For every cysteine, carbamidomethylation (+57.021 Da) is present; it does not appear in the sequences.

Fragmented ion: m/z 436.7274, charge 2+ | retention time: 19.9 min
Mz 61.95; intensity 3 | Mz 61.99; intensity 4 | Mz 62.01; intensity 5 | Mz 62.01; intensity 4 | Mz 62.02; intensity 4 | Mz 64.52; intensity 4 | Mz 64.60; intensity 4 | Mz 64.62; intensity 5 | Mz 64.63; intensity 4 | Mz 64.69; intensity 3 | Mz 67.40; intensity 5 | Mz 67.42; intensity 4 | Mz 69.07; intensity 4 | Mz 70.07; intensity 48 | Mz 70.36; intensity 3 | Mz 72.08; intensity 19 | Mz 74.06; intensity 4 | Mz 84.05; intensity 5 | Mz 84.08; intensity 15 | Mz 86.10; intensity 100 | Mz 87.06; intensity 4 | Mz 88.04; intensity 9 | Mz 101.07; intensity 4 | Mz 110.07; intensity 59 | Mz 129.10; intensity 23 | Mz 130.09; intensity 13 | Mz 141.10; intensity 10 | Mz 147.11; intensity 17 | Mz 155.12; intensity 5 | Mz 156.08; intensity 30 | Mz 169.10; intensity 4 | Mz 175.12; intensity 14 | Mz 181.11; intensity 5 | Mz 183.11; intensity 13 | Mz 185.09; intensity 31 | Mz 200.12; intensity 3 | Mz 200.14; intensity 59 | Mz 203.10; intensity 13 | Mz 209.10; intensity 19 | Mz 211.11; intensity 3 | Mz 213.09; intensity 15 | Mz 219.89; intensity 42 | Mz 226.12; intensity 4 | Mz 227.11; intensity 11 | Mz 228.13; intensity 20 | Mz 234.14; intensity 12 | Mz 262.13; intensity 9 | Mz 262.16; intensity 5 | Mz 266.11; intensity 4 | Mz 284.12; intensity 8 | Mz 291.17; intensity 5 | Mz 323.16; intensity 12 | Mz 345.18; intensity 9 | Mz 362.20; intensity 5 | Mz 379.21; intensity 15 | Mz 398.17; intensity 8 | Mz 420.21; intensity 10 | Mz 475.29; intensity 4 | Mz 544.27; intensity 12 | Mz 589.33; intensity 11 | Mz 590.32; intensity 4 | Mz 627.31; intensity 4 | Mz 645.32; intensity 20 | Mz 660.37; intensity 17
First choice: DPANIQSK (prob. 99%)
Calculated mass: 871.4399 Da
Mass error: +0.3 ppm
Explained intensity: 44%
Bonds covered: 7 of 7
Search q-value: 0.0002
Species: Drosophila melanogaster
Precursor neutral mass: 871.440 Da
Fragment annotation: 70.07 imm(P), 84.05 imm(Q-NH3), 84.08 imm(K-NH3), 86.10 imm(L/I), 87.06 imm(N), 88.04 a1, 101.07 imm(Q), 129.10 y1-H2O, 130.09 y1-NH3, 147.11 y1, 185.09 a2, 213.09 b2, 234.14 y2, 266.11 b3-H2O, 284.12 b3, 345.18 y3-NH3, 362.20 y3, 379.21 y7++, 398.17 b4, 475.29 y4, 589.33 y5, 660.37 y6

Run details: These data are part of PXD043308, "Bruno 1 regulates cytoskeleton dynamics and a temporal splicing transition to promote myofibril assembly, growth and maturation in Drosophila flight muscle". The sample material stems from Drosophila melanogaster. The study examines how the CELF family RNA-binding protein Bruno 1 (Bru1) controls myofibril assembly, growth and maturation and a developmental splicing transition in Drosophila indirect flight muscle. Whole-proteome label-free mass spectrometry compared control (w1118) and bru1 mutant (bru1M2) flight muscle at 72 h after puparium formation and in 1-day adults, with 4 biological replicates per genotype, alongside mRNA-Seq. Recorded for this sample: material: flight muscle. The digest was prepared with trypsin. Peptides were fragmented with HCD and the spectra were recorded on Q Exactive HF.